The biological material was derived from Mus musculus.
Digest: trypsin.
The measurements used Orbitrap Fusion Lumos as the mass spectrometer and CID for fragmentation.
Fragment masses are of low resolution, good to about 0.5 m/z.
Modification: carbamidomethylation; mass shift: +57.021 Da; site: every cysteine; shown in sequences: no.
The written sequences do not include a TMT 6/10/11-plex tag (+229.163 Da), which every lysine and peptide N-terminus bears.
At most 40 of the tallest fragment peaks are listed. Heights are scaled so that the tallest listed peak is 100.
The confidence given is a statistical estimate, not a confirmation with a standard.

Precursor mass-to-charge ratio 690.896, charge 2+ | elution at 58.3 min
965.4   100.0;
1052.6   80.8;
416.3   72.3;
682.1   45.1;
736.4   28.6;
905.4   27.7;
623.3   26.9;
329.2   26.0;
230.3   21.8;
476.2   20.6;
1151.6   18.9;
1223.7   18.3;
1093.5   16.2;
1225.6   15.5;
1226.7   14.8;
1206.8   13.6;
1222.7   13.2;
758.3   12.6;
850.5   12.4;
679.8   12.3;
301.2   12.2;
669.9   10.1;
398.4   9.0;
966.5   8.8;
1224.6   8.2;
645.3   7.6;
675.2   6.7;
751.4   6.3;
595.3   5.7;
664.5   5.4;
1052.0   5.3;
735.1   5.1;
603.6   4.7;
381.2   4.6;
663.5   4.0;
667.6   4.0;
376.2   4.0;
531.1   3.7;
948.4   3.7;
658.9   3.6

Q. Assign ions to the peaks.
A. y3 +QLR (416.3), y4 +D (531.1), y5 +N (645.3), y6 +I (758.3), y7 +F (905.4), y8 +F (1052.6), b1 +V (329.2), b2 +F (476.2), b3 +F (623.3), b4 +I (736.4), b5 +N (850.5), b6 +D (965.4), b7 +Q (1093.5), b8 +L (1206.8), b6-NH3 (948.4), a1 (301.2), a3 (595.3), precursor-H2O²⁺ (682.1), b6 iso1 (966.5)

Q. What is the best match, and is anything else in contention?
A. VFFINDQLR
Probability: 99%

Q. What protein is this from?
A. Pleckstrin homology domain-containing family A member 7 (Plekha7, Q3UIL6), residues 24 to 32.

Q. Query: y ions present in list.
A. y3, y4, y5, y6, y7 and y8.

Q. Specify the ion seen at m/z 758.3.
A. The signal at m/z 758.3 is annotated y6: the last 6 residues (INDQLR), charge 1+.

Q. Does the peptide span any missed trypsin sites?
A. Zero missed sites.